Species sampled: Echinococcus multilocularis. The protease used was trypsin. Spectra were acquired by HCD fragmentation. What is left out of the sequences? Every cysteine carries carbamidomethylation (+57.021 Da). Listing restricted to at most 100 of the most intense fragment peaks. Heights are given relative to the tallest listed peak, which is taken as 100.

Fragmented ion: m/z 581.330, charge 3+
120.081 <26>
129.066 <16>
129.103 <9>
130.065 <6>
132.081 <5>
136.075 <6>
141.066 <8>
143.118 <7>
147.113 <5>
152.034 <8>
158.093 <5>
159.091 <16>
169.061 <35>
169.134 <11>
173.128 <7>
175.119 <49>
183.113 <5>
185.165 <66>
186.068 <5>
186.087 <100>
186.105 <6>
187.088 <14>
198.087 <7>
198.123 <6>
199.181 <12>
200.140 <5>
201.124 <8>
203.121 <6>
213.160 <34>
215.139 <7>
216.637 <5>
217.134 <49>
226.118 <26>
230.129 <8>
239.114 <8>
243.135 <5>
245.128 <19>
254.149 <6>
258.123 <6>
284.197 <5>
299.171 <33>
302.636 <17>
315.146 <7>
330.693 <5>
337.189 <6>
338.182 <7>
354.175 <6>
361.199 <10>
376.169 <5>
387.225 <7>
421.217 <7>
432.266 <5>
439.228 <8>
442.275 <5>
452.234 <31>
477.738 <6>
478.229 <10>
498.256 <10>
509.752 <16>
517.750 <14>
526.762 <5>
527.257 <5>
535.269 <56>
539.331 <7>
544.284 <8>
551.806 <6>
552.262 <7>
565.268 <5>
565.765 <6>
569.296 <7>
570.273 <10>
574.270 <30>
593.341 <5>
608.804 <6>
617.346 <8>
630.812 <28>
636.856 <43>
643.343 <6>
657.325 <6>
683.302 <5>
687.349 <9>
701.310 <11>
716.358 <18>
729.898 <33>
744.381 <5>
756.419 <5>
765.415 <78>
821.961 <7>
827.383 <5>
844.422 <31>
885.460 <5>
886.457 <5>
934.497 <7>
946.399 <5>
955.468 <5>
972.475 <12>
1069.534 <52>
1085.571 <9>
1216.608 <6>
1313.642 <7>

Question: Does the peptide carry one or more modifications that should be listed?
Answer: None to report.

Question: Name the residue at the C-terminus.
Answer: R = arginine.

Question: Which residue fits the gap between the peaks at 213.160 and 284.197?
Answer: Peak-to-peak difference 71.037; matches alanine (A), residue mass 71.037.

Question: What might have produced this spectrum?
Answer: VIAWGLSLERPTMIR
How sure: confident

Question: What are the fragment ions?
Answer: 765.415 y13 2+; 185.165 a2; 175.119 y1; 636.856 y11 2+; 213.160 b2; 729.898 y12 2+; 159.091 imm(W); 1085.571 y9-NH3; 617.346 y5; 821.961 y14 2+; 315.146 int. AWG; 387.225 y6 2+; 551.806 y9 2+; 756.419 y6-NH3; 886.457 y7-NH3 isotope; 885.460 y7-NH3; 158.093 y1-NH3; 284.197 b3
Looks chimeric with: GQLMPFPQQFAHWR/3 at m/z 581.62, with 186.087 b2; 299.171 b3; 361.199 y2; 498.256 y3; 569.296 y4; 716.358 y5; 844.422 y6; 972.475 y7; 1069.534 y8; 1216.608 y9